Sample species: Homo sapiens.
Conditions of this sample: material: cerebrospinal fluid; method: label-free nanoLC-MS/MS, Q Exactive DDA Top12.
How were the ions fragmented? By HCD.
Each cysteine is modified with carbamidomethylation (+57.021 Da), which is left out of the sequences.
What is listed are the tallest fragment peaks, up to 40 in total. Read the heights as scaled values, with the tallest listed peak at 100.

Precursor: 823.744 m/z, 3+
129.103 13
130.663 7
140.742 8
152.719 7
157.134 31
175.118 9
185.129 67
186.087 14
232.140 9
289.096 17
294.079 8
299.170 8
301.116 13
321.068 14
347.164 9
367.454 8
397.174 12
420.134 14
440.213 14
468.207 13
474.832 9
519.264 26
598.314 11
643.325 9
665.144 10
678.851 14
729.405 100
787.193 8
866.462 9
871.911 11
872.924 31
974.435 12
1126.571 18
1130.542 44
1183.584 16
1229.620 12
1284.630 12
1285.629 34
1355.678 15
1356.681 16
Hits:
1. LAANDLQGCAVATGPYHPIWTGR isolated at M+1 (fairly high)
PTMs: only the fixed ones
Calculated monoisotopic mass: 2467.2067 Da
Intensity explained: 61%
Protein: Reticulon-4 receptor (RTN4R, Q9BZR6)
Protein positions: 301-323
Neutral mass: 2468.210 Da (M+1 peak)
Residues the ladder does not order: L1-A2, A3-L6, G8-V11, P15-Y16, P18-I19, W20-T21
Ion assignments: 729.405 y6 | 185.129 b2 | 1285.629 b13 | 157.134 a2 | 519.264 y4 | 1126.571 y9 | 289.096 int(GCA) | 1356.681 y12 M+1 | 1183.584 y10 | 1355.678 y12 | 186.087 int(AN) | 468.207 b5-NH3 | 1284.630 y11 | 598.314 b6 | 871.911 y16++ | 232.140 y2 | 866.462 y7 | 175.118 y1 | 299.170 int(LQG)